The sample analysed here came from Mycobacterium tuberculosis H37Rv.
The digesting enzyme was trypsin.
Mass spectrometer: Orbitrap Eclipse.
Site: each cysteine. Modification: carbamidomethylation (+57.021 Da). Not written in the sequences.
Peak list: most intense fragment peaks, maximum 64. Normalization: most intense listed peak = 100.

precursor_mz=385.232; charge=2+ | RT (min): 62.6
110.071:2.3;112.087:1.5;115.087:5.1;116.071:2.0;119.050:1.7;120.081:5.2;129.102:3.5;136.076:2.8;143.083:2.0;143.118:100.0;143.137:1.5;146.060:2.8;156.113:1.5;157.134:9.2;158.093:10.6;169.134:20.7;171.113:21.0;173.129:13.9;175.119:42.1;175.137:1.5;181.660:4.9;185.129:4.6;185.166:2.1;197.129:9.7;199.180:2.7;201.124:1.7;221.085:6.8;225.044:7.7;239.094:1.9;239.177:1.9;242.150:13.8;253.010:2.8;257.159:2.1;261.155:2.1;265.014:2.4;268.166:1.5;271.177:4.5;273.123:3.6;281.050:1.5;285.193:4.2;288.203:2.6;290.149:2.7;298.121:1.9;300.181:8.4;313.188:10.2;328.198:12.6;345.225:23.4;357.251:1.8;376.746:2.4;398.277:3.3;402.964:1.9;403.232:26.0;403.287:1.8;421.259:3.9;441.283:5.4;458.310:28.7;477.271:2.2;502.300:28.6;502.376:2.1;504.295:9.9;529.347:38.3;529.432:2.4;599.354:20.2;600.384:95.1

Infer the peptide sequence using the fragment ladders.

Neutral precursor mass: 768.449 Da, from m/z 385.232 at charge 2+.

The y series goes from the C-terminus, and its starting value is water plus a proton (19.018):
y1 175.119: +156.101 = R
y2 290.149: +115.030 = D
y3 403.232: +113.083 = L/I
y4 502.300: +99.068 = V
y5 599.354: +97.054 = P
Mass difference, last y ion to MH+: 170.10 = a gap consistent with A + V, or G + L/I

Reading from the N-terminal end, the b series starts at a proton (1.007):
b2 171.113: +170.106 = a gap consistent with A + V, or G + L/I
b3 268.166: +97.053 = P

The steps fix {170.106}PVLDR, where a mass stands for residues that they leave open. Any L could be I.

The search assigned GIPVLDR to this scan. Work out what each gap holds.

Gap 170.106 -> GI (170.106)
Whole peptide: calculated 768.449 Da, measured 768.449.

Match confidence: secure
Ions assigned: y1 175.12; y2 290.15; y3 403.23; y4 502.30; y5 599.35; y5^2 300.18; b2 171.11; b3 268.17; y1-NH3 158.09; y2-NH3 273.12; a2 143.12; R-NH3 immonium 112.09
Further peaks fit a co-eluting peptide: GIAAIGIR (2+), giving b3 242.15; y2 288.20; b4 313.19; y3 345.23; y4 458.31; y5 529.35; y6 600.38